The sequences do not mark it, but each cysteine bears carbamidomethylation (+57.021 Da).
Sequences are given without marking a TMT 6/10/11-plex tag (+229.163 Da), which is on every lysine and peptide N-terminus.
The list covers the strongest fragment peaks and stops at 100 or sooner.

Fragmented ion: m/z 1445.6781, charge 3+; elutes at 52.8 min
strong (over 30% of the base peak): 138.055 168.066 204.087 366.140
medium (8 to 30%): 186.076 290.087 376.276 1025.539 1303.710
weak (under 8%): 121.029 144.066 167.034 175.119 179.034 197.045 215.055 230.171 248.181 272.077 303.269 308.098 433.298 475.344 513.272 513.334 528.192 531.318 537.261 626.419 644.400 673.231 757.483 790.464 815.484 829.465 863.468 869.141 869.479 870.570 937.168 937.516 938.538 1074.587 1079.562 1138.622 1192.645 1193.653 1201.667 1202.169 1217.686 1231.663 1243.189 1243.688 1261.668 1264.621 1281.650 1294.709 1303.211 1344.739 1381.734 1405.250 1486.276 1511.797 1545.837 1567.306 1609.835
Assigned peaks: 376.276 [y1], 475.344 [y2], 790.464 [y5], 1074.587 [y7], 1303.710 [y9], 531.318 [b3], 644.400 [b4], 757.483 [b5], 870.570 [b6], 138.055 [HexNAc fragment], 144.066 [HexNAc fragment], 168.066 [HexNAc-2H2O], 186.076 [HexNAc-H2O], 204.087 [HexNAc], 366.140 [HexHexNAc], 528.192 [Hex2HexNAc], 869.141 [Y1 3+], 1201.667 [Y0 2+], 1303.211 [Y1 2+], 230.171 [cleaved tag], 869.479 [Y1 3+ M+1], 1202.169 [Y0 2+ M+1]
Sequence: GLMLLLNDTQHFSNNVK carrying about 1931 Da of N-glycan of unsettled composition, taking the precursor as the M+2 isotope peak [90%]
Observed mass: 4334.012 Da

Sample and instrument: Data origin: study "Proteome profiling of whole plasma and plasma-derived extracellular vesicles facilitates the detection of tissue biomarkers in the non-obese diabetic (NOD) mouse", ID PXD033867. The analysed material came from Mus musculus. Recorded for this sample: strain: NOD; fraction: HiRIEF fraction 02. Protein digestion was performed with trypsin. The fragmentation method was HCD, and the measurements were made on Q Exactive HF.